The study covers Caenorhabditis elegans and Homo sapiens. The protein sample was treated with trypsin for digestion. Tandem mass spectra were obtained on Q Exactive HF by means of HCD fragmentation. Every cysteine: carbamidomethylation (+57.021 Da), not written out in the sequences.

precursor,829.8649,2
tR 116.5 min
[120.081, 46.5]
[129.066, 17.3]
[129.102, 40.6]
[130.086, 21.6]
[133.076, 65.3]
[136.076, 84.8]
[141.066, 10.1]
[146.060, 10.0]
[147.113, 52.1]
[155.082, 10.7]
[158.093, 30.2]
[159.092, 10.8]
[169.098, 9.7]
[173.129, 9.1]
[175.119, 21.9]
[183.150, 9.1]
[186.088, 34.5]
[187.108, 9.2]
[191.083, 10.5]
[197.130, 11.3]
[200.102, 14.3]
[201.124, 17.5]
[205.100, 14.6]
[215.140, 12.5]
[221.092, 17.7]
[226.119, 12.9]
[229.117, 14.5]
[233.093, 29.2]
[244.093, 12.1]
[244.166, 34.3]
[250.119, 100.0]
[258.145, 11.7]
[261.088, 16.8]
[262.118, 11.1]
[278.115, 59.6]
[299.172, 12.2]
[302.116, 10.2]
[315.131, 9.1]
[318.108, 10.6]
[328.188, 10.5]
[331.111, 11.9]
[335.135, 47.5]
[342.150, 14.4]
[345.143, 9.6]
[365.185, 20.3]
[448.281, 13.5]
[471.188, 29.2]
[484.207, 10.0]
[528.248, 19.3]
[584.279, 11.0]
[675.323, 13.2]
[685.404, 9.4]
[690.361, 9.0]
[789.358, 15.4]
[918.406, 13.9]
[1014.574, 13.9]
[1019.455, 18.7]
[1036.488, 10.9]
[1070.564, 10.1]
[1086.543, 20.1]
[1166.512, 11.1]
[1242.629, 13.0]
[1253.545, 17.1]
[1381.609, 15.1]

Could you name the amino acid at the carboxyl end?
Lysine, K.

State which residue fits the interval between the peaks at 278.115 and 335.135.
A difference of 57.020 is observed; it matches glycine (G), residue mass 57.021.

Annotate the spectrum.
250.119  a2
136.076  immonium Y
278.115  b2
147.113  y1
335.135  b3
120.081  immonium F
129.102  y1-H2O
130.086  y1-NH3
365.185  y3
528.248  y4
1019.455  y8
221.092  int YG
129.066  int GA
1253.545  y10
261.088  b2-NH3
789.358  y6
1381.609  y12
918.406  y7
675.323  y5
244.093  int EN
262.118  int NF
1166.512  y9
318.108  b3-NH3
345.143  int TEN

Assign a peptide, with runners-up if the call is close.
NYGASFTENFYSMK [99%]

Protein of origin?
Peroxisome assembly protein 12 (prx-12, Q19189, Caenorhabditis elegans), residues 82 to 95.